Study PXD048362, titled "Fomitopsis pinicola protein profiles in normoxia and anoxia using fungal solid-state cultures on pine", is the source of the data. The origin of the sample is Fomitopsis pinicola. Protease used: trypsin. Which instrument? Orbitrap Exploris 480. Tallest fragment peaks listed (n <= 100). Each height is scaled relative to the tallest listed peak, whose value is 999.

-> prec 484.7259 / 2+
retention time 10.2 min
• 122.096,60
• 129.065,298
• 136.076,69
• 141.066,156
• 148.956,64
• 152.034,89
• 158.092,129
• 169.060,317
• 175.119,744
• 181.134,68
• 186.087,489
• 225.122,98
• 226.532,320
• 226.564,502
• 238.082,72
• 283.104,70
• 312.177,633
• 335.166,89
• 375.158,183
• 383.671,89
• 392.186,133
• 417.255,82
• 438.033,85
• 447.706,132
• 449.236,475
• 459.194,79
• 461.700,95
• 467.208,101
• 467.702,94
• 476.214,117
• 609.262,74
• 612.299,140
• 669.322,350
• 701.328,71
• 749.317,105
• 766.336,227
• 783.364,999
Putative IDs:
1. GQNGYHHR - 0.99
Theoretical neutral mass: 967.4373 Da
Precursor error: -0.0 ppm
Matched intensity: 66%
Cleavages seen: 6 of 7
Observed mass: 967.437 Da
Termini: one end was not made by the enzyme
Stretches of unproven order: G1-Q2
Peak labels: 136.076 (imm Y), 158.092 (a2), 169.060 (b2-NH3), 175.119 (y1), 186.087 (b2), 283.104 (b3-NH3), 312.177 (y2), 335.166 (y5^2), 383.671 (y6-NH3^2), 392.186 (y6^2), 447.706 (y7-NH3^2), 449.236 (y3), 476.214 (precursor-NH3^2), 612.299 (y4), 669.322 (y5), 766.336 (y6-NH3), 783.364 (y6)